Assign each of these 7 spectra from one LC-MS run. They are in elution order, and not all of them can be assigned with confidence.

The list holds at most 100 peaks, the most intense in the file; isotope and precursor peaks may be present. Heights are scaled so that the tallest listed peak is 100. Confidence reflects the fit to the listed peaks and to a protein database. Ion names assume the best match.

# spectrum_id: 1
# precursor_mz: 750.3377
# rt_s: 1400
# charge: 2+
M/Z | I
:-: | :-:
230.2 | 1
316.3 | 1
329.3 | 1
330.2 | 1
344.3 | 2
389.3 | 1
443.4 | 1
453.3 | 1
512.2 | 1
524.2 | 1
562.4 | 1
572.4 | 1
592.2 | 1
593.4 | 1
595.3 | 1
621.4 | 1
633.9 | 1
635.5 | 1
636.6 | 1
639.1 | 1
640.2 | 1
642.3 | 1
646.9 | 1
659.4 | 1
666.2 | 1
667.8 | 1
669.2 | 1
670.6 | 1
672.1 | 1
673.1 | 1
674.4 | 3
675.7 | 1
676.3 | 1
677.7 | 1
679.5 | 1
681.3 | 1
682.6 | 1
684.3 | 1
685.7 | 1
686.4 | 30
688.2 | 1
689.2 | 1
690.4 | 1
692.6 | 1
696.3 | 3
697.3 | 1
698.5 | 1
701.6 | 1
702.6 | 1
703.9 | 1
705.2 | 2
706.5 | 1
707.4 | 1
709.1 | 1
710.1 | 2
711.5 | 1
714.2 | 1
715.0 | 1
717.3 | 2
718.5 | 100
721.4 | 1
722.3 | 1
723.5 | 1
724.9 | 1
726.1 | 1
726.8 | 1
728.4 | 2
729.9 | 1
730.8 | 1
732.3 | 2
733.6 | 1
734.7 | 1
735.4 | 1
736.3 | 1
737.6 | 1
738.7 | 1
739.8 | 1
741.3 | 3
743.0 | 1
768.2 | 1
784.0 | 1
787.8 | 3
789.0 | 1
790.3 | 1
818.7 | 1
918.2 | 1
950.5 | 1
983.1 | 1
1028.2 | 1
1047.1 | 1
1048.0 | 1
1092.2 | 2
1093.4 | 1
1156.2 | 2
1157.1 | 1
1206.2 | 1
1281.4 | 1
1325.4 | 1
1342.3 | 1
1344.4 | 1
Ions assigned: 710.1: y5, 344.3: b1 +(tmt)-N, 741.3: parent-H2O++
Top candidate: (tmt)-NPAMM(ox)QEM(ox)MR
Chance of being right: 15%
Could also be: (tmt)-NPAM(ox)MQEM(ox)MR - 15%; (tmt)-NPAMM(ox)QEMM(ox)R - 10%; (tmt)-NPAM(ox)MQEMM(ox)R - 10%
Too few site-determining ions to place the modification firmly.

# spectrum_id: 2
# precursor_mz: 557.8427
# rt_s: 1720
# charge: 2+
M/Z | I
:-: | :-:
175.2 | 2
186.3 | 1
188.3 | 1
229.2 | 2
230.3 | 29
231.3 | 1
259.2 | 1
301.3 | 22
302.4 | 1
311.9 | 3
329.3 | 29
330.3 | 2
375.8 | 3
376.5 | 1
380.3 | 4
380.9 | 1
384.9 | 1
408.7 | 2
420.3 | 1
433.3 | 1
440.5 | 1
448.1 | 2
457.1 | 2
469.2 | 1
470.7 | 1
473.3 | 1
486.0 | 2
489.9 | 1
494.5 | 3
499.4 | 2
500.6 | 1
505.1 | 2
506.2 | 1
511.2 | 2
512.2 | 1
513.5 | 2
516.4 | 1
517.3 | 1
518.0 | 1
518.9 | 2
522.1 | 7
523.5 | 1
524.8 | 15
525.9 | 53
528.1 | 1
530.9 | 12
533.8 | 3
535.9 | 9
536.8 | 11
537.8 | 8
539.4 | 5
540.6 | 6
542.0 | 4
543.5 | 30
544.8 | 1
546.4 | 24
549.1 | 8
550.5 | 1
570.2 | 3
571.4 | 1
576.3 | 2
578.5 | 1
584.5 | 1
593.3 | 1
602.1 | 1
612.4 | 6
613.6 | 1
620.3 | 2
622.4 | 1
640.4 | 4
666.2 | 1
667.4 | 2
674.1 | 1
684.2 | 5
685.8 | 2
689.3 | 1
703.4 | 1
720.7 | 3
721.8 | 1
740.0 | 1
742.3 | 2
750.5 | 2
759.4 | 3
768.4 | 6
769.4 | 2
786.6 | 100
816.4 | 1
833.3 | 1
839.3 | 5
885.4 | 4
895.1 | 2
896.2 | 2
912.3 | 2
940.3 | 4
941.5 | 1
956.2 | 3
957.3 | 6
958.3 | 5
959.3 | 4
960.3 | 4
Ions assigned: 175.2: y1 +R, 576.3: y5, 786.6: y7 +PL, 329.3: b1 +(tmt)-V, 539.4: b3 +PL, 640.4: b4 +T, 301.3: a1, 612.4: a4, 549.1: parent-H2O++
Top candidate: (tmt)-VPLTQATR
Chance of being right: 95%
Could also be: none close

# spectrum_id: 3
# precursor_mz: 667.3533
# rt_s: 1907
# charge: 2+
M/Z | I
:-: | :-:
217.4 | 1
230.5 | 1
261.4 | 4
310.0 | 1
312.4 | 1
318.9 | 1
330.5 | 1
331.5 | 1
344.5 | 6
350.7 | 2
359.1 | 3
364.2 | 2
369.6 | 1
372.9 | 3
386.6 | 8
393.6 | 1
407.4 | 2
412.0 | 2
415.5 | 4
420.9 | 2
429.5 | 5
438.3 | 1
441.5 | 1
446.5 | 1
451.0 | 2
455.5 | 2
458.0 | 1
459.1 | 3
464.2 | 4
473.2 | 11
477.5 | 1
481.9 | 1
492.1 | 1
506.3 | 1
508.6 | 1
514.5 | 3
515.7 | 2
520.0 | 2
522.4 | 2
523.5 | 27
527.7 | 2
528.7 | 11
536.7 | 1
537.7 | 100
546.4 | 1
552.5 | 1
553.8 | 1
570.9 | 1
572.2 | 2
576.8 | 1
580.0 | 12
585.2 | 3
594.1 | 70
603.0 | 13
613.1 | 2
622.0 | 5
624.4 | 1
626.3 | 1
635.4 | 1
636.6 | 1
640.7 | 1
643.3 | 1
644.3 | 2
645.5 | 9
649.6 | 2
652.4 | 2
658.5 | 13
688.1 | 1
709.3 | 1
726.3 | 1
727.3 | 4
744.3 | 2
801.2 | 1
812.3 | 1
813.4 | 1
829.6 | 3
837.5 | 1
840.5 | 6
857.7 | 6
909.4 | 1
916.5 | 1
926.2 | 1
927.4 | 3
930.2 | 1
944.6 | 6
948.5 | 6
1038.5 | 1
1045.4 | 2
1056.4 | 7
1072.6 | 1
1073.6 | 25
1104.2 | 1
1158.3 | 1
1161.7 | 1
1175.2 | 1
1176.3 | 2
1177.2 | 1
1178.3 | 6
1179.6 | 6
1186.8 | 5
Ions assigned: 948.5: y8, 857.7: b5, 944.6: b6 +S, 473.2: b6++, 1073.6: b7 +E, 537.7: b7++, 1186.8: b8 +L, 594.1: b8++, 840.5: b5-NH3, 829.6: a5, 658.5: parent-H2O++
Top candidate: (tmt)-RPC(cam)TLSELE
Chance of being right: 75%
Could also be: none close

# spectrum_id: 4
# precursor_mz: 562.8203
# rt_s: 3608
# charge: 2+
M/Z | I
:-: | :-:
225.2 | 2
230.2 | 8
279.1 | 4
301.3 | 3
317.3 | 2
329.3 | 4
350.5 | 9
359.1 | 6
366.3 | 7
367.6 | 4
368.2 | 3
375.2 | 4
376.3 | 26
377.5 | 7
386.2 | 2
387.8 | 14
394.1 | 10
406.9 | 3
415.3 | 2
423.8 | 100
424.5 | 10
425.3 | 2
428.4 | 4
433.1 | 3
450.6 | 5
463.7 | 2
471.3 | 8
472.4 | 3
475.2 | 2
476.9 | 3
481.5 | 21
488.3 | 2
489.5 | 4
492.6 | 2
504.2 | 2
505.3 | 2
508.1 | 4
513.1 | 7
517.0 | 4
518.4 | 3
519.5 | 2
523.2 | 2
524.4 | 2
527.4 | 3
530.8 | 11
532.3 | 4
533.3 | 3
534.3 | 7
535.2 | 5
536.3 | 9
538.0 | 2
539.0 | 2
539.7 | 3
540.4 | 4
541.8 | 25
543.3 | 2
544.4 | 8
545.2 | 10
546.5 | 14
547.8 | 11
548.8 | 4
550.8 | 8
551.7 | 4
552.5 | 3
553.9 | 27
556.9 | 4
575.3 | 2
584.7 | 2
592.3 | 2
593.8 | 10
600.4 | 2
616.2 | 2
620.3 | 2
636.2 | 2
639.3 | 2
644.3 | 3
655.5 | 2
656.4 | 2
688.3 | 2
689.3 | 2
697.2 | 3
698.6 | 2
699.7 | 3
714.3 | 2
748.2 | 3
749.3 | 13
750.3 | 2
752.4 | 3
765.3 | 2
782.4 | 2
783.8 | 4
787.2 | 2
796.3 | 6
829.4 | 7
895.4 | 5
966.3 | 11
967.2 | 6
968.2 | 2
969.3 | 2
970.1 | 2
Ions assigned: no ion series assigned
Top candidate: no reliable match

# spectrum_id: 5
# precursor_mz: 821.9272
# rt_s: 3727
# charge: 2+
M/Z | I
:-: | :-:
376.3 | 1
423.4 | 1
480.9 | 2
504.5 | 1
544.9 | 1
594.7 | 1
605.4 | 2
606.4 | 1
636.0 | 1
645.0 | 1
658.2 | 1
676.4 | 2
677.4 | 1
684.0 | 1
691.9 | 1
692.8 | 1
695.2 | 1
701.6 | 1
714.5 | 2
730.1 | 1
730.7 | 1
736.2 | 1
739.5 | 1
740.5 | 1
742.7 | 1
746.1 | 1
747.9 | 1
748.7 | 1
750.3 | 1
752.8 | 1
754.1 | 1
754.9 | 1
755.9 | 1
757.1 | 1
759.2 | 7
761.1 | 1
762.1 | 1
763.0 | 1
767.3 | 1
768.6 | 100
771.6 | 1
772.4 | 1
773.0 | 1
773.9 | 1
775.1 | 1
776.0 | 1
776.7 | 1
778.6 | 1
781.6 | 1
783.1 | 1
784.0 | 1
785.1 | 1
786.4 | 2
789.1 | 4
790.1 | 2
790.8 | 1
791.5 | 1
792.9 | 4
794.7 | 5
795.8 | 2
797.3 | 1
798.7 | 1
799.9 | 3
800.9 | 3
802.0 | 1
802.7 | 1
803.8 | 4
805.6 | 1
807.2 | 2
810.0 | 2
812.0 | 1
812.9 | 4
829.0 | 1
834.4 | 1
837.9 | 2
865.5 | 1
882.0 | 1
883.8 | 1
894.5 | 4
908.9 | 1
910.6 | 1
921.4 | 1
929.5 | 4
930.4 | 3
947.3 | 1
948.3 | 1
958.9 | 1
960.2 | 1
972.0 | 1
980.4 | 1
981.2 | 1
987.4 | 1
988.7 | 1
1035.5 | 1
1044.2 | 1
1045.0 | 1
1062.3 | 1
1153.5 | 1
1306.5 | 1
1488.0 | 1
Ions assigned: no ion series assigned
Top candidate: unidentified

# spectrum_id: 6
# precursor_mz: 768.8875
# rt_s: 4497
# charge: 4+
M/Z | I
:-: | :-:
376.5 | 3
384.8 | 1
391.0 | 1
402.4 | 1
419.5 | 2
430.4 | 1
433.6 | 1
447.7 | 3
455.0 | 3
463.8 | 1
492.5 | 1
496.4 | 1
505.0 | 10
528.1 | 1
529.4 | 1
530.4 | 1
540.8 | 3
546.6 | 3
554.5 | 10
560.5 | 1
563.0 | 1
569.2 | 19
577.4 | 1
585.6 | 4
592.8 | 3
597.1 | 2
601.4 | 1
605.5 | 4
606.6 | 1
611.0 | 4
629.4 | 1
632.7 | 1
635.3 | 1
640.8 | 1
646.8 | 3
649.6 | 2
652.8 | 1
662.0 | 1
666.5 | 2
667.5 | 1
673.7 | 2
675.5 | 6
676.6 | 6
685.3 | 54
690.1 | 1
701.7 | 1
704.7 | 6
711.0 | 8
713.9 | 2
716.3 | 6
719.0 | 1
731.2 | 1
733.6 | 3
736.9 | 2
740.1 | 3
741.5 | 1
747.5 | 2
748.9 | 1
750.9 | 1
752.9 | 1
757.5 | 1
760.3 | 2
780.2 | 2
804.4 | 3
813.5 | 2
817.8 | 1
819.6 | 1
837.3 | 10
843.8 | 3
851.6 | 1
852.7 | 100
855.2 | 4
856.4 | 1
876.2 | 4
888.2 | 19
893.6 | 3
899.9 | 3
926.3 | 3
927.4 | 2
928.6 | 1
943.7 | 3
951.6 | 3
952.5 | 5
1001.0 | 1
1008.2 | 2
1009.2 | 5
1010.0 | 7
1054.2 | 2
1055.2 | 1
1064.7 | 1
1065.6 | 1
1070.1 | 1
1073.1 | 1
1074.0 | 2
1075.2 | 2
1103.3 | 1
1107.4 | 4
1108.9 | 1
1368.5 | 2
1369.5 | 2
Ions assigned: no ion series assigned
Top candidate: unidentified

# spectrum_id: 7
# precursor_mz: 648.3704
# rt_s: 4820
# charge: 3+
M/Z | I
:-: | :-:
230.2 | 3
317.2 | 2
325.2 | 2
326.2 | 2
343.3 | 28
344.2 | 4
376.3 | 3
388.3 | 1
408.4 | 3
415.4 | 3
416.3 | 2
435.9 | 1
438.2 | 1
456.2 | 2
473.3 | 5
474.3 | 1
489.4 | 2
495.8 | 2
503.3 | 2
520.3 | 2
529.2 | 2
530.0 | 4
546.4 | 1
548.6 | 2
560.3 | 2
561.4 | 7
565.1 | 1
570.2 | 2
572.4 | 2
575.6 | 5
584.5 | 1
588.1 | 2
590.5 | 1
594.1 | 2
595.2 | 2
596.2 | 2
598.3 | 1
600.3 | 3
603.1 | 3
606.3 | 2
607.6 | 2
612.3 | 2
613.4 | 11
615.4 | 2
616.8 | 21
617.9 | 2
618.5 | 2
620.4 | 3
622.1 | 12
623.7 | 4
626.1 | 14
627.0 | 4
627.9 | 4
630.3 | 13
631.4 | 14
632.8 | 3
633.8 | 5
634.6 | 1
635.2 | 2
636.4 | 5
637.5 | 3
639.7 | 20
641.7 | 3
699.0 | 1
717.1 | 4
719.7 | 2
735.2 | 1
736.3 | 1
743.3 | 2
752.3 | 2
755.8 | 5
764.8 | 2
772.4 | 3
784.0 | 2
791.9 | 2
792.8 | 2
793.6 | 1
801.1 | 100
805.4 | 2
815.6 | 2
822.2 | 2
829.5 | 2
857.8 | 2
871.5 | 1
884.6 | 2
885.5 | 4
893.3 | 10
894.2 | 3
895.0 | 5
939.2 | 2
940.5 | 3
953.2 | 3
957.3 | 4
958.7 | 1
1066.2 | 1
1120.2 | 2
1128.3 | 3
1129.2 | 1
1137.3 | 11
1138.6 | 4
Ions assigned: 343.3: y3 +PAR, 530.0: y7++, 772.4: b5, 885.5: b6 +L, 801.1: b10++
Top candidate: (tmt)-SVLDQLQDK(tmt)DPAR
Chance of being right: 65%
Could also be: none close

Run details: organism=Homo sapiens. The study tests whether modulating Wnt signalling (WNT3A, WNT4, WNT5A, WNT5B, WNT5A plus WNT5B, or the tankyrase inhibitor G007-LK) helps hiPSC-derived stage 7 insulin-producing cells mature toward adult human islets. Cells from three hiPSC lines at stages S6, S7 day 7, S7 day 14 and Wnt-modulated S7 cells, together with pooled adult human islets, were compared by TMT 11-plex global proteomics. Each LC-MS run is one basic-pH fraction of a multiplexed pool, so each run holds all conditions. Protease used: trypsin. Data were collected with CID fragmentation on Orbitrap Fusion. Low-resolution MS/MS; allow 0.5 m/z on fragment masses.